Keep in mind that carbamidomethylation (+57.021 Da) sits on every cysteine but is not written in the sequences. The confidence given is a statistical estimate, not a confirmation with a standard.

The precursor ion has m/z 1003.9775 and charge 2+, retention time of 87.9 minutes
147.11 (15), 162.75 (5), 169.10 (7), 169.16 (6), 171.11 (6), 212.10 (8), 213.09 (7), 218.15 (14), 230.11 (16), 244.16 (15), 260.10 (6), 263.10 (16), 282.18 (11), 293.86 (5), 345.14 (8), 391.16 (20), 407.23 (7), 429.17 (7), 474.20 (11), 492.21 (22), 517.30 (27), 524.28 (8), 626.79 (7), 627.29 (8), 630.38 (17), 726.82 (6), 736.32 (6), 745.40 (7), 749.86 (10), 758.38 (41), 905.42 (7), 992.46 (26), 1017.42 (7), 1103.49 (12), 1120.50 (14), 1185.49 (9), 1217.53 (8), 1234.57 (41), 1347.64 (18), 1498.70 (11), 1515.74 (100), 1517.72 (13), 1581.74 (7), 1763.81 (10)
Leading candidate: FDQTPALNQSCDIGEIAK
Est. probability: 0.99
Modifications: only the fixed ones
Formula: C85H135N23O31S
Calculated mass: 2005.9415 Da
Error: -0.5 ppm
Intensity explained: 76%
Organism: Bacillus atrophaeus
Assigned peaks: 1515.74: y14; 758.38: y14++; 1234.57: y11; 517.30: y5; 992.46: y9; 492.21: b4; 391.16: b3; 1347.64: y12; 630.38: y6; 263.10: b2; 230.11: int. QT; 147.11: y1; 218.15: y2; 1103.49: y10-NH3; 1498.70: y14-NH3; 474.20: b4-H2O; 282.18: int. PAL; 749.86: y14-NH3++; 524.28: int. PALNQ; 1217.53: y11-NH3; 212.10: int. QT-H2O; 905.42: y8; 169.10: int. PA; 745.40: y7; 171.11: int. IG

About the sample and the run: Sampled organism(s): Bacillus atrophaeus ATCC 9372. Experimental condition: strain: ATCC 9372; material: spores; extract: SDS-PAGE single band, trypsin digest. Digestion enzyme: trypsin. Mass spectrometer used: Q Exactive HF.